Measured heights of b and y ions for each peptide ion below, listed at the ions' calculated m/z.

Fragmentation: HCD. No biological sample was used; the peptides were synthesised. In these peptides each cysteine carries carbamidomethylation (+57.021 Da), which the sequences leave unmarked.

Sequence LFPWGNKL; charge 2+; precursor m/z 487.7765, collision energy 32
132.102|8.00 <y1>
260.197|9.00 <y2>
261.160|11.00 <b2>
357.700|100.00 <y6 2+>
374.240|4.00 <y3>
431.261|31.01 <y4>
601.313|12.00 <b5>
617.341|31.01 <y5>
714.393|68.99 <y6>
861.462|3.00 <y7>

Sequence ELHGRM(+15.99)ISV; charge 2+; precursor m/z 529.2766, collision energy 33
118.086|10.00 <y1>
205.118|24.00 <y2>
243.134|6.00 <b2>
370.679|17.00 <b6 2+>
380.193|24.00 <b3>
408.213|100.00 <y7 2+>
427.221|7.00 <b7 2+>
470.737|17.00 <b8 2+>
593.315|3.00 <b5>
621.339|3.00 <y5>
678.360|52.00 <y6>
740.351|4.00 <b6>
815.419|37.99 <y7>
853.435|4.00 <b7>
940.467|4.00 <b8>

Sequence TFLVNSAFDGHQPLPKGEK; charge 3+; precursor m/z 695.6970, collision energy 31
147.113|5.00 <y1>
249.123|100.00 <b2>
276.155|2.00 <y2>
333.177|18.99 <y3>
362.207|39.99 <b3>
461.272|5.00 <y4>
545.804|5.00 <y10 2+>
558.325|48.00 <y5>
595.285|4.00 <b11 2+>
603.317|2.00 <y11 2+>
676.852|9.00 <y12 2+>
712.370|12.00 <y13 2+>
755.886|20.00 <y14 2+>
768.461|46.00 <y7>
812.910|54.00 <y15 2+>
862.442|48.00 <y16 2+>
896.520|2.00 <y8>
918.984|40.99 <y17 2+>
992.518|2.00 <y18 2+>
1033.579|2.00 <y9>
1090.600|11.00 <y10>
1205.627|6.00 <y11>
1352.696|5.00 <y12>

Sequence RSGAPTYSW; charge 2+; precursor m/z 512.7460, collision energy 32
205.097|98.00 <y1>
235.130|1.00 <b5 2+>
285.653|2.00 <b6 2+>
292.129|100.00 <y2>
301.162|1.00 <b3>
372.199|32.01 <b4>
410.701|3.00 <b8 2+>
455.193|2.00 <y3>
469.252|2.00 <b5>
570.299|77.98 <b6>
653.293|3.00 <y5>
733.363|95.02 <b7>
820.395|91.99 <b8>

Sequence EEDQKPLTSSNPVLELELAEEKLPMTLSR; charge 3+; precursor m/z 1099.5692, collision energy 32
175.119|18.18 <y1>
259.092|9.09 <b2>
262.151|9.09 <y2>
374.119|4.54 <b3>
502.178|18.18 <b4>
615.286|9.09 <b11 2+>
630.273|13.64 <b5>
637.842|4.54 <y11 2+>
694.384|9.09 <y12 2+>
704.376|95.46 <y6>
713.346|9.09 <b13 2+>
758.906|9.09 <y13 2+>
815.448|9.09 <y14 2+>
817.460|31.81 <y7>
834.410|9.09 <b15 2+>
945.555|22.73 <y8>
1034.572|18.18 <y18 2+>
1074.598|22.73 <y9>
1091.593|9.09 <y19 2+>
1178.625|9.09 <y21 2+>
1203.640|31.81 <y10>
1229.149|13.64 <y22 2+>
1274.677|36.35 <y11>
1285.691|9.09 <y23 2+>
1334.217|100.00 <y24 2+>
1387.761|22.73 <y12>
1398.265|4.54 <y25 2+>
1516.804|13.64 <y13>
1629.888|9.09 <y14>
1758.931|9.09 <y15>
1872.015|4.54 <y16>

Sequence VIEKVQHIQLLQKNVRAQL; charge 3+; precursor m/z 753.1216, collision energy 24
132.102|8.70 <y1>
213.160|41.31 <b2>
342.202|11.96 <b3>
414.756|7.61 <y7 2+>
417.745|7.61 <b7 2+>
470.297|8.70 <b4>
487.299|9.78 <y4>
538.317|19.57 <b9 2+>
569.366|18.48 <b5>
591.870|9.78 <y10 2+>
594.859|18.48 <b10 2+>
651.401|10.87 <b11 2+>
655.899|16.31 <y11 2+>
700.410|39.14 <y6>
712.441|14.14 <y12 2+>
715.430|40.21 <b12 2+>
779.477|23.91 <b13 2+>
780.970|32.62 <y13 2+>
828.505|31.52 <y7>
834.483|15.22 <b7>
836.499|28.27 <b14 2+>
845.000|47.83 <y14 2+>
894.534|56.54 <y15 2+>
947.567|14.14 <b8>
956.564|36.96 <y8>
958.581|29.35 <y16 2+>
1023.103|100.00 <y17 2+>
1069.648|18.48 <y9>
1182.732|11.96 <y10>
1310.790|9.78 <y11>

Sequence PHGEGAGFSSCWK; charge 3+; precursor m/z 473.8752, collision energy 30
147.113|8.00 <y1>
235.119|12.00 <b2>
239.606|1.00 <b5 2+>
275.124|2.00 <b6 2+>
290.631|1.00 <y4 2+>
292.140|3.00 <b3>
303.635|4.00 <b7 2+>
333.192|22.00 <y2>
334.147|6.00 <y5 2+>
407.681|1.00 <y6 2+>
421.183|4.00 <b4>
478.204|18.01 <b5>
493.223|20.00 <y3>
549.242|18.01 <b6>
580.255|40.99 <y4>
606.263|83.98 <b7>
667.287|100.00 <y5>
753.331|14.00 <b8>
814.355|8.00 <y6>
871.377|11.00 <y7>